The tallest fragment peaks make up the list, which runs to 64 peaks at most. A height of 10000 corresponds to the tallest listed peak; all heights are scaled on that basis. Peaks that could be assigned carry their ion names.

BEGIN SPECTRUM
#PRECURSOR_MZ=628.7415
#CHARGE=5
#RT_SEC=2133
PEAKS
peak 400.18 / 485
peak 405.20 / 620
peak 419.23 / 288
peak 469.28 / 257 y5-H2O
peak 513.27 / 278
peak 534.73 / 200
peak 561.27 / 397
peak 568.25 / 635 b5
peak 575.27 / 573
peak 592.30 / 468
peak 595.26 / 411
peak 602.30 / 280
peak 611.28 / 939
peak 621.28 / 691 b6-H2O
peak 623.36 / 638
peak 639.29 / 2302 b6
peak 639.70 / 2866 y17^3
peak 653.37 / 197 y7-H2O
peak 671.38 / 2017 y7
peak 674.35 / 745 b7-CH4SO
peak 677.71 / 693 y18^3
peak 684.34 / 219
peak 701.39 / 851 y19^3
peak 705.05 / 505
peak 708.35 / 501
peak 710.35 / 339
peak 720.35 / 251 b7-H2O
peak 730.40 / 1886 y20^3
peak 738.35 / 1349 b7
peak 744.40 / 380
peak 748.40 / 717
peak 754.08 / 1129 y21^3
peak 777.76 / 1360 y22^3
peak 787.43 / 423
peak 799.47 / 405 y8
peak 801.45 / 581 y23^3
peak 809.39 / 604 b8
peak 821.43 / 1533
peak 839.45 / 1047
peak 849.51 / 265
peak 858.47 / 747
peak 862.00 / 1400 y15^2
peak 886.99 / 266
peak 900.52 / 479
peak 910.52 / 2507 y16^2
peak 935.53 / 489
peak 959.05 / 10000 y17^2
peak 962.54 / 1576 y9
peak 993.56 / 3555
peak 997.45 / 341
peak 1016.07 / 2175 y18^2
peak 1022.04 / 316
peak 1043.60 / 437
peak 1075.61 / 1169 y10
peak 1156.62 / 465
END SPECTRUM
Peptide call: M[Oxidation]GSYLAVAAASANPPHFIHLIYKPSSGPVK
Posterior probability: 0.90
Lower-ranked matches: none
Mods: oxidation on M1
Calculated monoisotopic mass: 3138.6325 Da
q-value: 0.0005
Order not fixed by the main ion series: M1-L5, H16-L20, P24-K30

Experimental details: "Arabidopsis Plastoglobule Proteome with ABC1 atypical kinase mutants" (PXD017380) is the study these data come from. The origin of the sample is Arabidopsis thaliana. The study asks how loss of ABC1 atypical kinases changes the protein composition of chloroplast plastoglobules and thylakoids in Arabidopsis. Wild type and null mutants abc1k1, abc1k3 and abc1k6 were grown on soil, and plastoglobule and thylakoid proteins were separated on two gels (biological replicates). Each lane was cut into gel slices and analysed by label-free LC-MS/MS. Sample details: strain: Col-0; time: 2.5 weeks growth; medium: soil, 16 hour photoperiod. Protein digestion was performed with trypsin. MS/MS acquired on Q Exactive.